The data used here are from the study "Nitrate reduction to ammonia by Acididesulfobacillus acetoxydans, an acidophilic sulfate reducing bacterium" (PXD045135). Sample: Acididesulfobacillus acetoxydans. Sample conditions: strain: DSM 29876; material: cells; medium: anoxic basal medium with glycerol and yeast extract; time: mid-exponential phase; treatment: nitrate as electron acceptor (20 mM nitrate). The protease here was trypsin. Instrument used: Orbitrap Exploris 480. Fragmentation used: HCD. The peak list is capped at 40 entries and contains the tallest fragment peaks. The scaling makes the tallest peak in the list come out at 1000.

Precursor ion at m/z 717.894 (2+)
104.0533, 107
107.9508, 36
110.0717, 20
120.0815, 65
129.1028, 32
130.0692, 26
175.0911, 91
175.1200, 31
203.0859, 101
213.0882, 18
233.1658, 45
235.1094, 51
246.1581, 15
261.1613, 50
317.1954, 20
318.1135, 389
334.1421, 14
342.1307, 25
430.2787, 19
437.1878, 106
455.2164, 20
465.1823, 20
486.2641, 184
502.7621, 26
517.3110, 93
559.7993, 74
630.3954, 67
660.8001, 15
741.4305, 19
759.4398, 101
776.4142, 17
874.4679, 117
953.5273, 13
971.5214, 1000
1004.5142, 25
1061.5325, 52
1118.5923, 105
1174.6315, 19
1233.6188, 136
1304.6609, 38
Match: LFIGPMSASELAAK
Posterior probability: 90%
Next best: -
Molecular formula: C65H107N15O19S
Matched intensity: 14%
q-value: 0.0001
Protein match: Exopolysaccharide biosynthesis protein (DEACI_2536, A0A8S0XC12)
Location: 197-210
Taxon: Acididesulfobacillus acetoxydans
Order not fixed by the main ion series: L1-F2, P5-M6, S7-K14
Peak identities: immonium M = 104.0533 | immonium F = 120.0815 | y1-H2O = 129.1028 | a2 = 233.1658 | b2 = 261.1613 | y10^2 = 502.7621 | y8 = 776.4142 | y10 = 1004.5142 | y11 = 1061.5325 | y12 = 1174.6315 | y13-NH3 = 1304.6609
Further peaks fit a co-eluting peptide: MADFPDEISLAAR, charge 2, m/z 718.35; its peaks: y1 = 175.1200 | b2 = 203.0859 | y2 = 246.1581 | y3 = 317.1954 | b3 = 318.1135 | y4 = 430.2787 | b4 = 465.1823 | y5 = 517.3110 | y6 = 630.3954 | y7 = 759.4398 | y8 = 874.4679 | y9 = 971.5214 | y10 = 1118.5923 | y11 = 1233.6188